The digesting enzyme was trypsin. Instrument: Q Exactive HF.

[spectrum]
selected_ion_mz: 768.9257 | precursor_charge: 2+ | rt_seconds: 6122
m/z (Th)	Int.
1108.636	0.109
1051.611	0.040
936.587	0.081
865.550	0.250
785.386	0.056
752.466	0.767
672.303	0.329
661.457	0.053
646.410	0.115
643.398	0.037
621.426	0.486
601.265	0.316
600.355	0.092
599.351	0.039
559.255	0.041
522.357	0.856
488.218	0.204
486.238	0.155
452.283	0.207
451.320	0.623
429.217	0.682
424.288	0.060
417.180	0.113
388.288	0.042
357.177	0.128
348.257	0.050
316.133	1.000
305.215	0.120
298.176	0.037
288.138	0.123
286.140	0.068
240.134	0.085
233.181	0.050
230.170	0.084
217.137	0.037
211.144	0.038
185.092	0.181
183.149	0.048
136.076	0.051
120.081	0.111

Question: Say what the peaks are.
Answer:
* 185.092 = b2
* 286.140 = internal-LGD
* 288.138 = a3
* 305.215 = intact tag
* 316.133 = b3
* 357.177 = internal-LGDA
* 417.180 = internal-MLGD
* 429.217 = b4
* 451.320 = y1
* 486.238 = b5
* 522.357 = y2
* 601.265 = b6
* 621.426 = y3
* 672.303 = b7
* 752.466 = y4
* 785.386 = b8
* 865.550 = y5
* 936.587 = y6
* 1051.611 = y7
* 1108.636 = y8

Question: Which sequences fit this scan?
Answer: (ac)-AAMLGDAIMVAK(tmtpro)
Confidence in the match: 99%

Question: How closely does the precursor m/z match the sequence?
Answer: The computed m/z is 768.9261; the error is therefore -0.5 ppm.